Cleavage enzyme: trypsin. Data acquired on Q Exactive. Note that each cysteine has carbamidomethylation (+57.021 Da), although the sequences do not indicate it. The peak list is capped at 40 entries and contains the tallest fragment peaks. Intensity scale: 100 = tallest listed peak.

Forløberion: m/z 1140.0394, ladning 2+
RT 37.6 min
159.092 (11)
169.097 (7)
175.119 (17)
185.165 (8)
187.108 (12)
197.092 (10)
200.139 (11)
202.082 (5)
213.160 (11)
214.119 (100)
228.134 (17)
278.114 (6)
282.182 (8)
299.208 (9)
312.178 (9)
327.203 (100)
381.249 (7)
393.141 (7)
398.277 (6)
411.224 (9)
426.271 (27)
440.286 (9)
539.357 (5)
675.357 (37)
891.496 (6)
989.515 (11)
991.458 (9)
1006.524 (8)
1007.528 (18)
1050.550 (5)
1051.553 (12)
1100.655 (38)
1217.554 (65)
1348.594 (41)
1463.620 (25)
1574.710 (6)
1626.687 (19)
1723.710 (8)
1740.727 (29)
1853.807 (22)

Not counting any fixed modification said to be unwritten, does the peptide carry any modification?
Negative.

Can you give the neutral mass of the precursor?
2278.064 Da, where the mass equals 2 times (m/z − 1.00728).

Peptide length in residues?
It contains 19 residues.

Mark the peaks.
  175.12 y1+
  312.18 y2+
  675.36 y5+
  991.46 y8+
  1217.55 y10+
  1348.59 y11+
  1463.62 y12+
  1626.69 y13+
  1740.73 y14+
  1853.81 y15+
  214.12 b2+
  327.20 b3+
  426.27 b4+
  539.36 b5+
  1723.71 y14-NH3+
  197.09 b2-NH3+
  299.21 a3+
  398.28 a4+
  185.17 internal IV-CO
  200.14 internal NI-CO
  202.08 internal NS
  213.16 internal IV
  228.13 internal NI
  278.11 internal NY
  393.14 internal NYD
  440.29 internal NIVI

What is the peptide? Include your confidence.
VNIVINYDMPENSDSYLHR, 99%